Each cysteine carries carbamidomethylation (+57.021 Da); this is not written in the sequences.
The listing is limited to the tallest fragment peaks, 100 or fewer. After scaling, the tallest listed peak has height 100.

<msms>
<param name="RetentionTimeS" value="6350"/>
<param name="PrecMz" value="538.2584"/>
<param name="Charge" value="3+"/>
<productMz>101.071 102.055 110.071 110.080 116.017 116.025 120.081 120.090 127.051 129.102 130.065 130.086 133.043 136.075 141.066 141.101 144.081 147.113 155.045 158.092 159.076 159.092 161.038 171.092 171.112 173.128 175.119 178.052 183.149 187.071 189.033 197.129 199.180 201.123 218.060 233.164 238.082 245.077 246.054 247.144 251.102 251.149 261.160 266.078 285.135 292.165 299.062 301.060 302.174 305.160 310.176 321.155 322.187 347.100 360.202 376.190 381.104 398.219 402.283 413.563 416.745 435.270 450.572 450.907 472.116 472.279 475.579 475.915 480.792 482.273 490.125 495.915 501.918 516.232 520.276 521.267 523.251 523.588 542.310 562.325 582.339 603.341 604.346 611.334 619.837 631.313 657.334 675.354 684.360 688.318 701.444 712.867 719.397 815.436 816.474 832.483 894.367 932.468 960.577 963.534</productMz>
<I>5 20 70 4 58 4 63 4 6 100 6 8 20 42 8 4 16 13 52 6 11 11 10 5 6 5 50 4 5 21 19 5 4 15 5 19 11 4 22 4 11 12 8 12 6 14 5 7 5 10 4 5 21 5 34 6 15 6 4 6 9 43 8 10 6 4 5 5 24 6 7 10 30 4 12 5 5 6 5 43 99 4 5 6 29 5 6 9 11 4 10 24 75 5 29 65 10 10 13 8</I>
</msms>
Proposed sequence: (+27.99)-CGEDYKLHFIFR 0.90
Modifications: formylation on the N-terminus; Formula: C74H105N19O20S; Calculated mass: 1611.7504 Da; Precursor mass error: +1.8 ppm; Bonds covered: 11 of 11; Protein: Calnexin (Canx, P35564); Species: Mus musculus
Labelled peaks: 175.119 is y1; 322.187 is y2; 435.270 is y3; 582.339 is y4; 719.397 is y5; 360.202 is y5²⁺; 832.483 is y6; 416.745 is y6²⁺; 960.577 is y7; 480.792 is y7²⁺; 562.325 is y8²⁺; 619.837 is y9²⁺; 413.563 is y9³⁺; 684.360 is y10²⁺; 712.867 is y11²⁺; 475.579 is y11³⁺; 189.033 is b1; 246.054 is b2; 490.125 is b4; 894.367 is b7; 158.092 is y1-NH3; 305.160 is y2-NH3; 472.279 is y7-NH3²⁺; 675.354 is y10-H2O²⁺; 472.116 is b4-H2O; 161.038 is a1; 218.060 is a2; 347.100 is a3; 159.076 is int GE-CO; 187.071 is int GE; 233.164 is int FI-CO; 245.077 is int ED; 251.149 is int LH; 261.160 is int FI; 285.135 is int HF; 292.165 is int YK; 398.219 is int LHF; 520.276 is int DYKL; 542.310 is int YKLH; 102.055 is imm(E); 110.071 is imm(H); 120.081 is imm(F); 133.043 is imm(C(cam)); 136.075 is imm(Y); 475.915 is y11³⁺ isotope

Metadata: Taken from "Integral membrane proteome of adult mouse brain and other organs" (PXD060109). organism=Mus musculus. The sample: genotype: wild type; material: intestine; extract: integral membrane fraction (carbonate-extracted); time: adult. Protease for the digest: trypsin.